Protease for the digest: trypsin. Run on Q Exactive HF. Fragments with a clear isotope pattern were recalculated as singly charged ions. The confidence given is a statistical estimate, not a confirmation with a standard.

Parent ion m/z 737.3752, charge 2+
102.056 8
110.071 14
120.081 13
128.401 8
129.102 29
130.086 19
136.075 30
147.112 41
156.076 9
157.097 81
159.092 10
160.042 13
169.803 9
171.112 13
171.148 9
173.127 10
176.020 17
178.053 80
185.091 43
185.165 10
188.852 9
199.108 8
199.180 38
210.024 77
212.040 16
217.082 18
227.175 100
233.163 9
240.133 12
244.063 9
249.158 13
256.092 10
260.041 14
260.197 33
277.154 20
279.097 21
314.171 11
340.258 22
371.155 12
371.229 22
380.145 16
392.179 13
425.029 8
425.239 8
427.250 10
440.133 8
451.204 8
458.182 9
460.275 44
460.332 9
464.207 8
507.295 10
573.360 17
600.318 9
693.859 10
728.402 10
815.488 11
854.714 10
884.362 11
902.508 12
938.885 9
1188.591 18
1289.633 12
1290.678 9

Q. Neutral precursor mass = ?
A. 1472.736 Da [(m/z − 1.00728) × 2].

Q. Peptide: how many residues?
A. 14 residues.

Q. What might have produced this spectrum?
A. SPTGDNSELLAEIK
Assignment confidence: 0.99

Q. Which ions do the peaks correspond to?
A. 102.056: imm(E) | 129.102: y1-H2O+ | 130.086: y1-NH3+ | 147.112: y1+ | 157.097: a2+ | 185.091: b2+ | 260.197: y2+ | 314.171: int. LAE | 371.155: int. PTGD | 371.229: y3-H2O+ | 427.250: int. ELLA | 458.182: b5+ | 460.275: y4+ | 573.360: y5+ | 693.859: y13++ | 815.488: y7+ | 884.362: b9-NH3+ | 902.508: y8+ | 1188.591: y11+ | 1289.633: y12+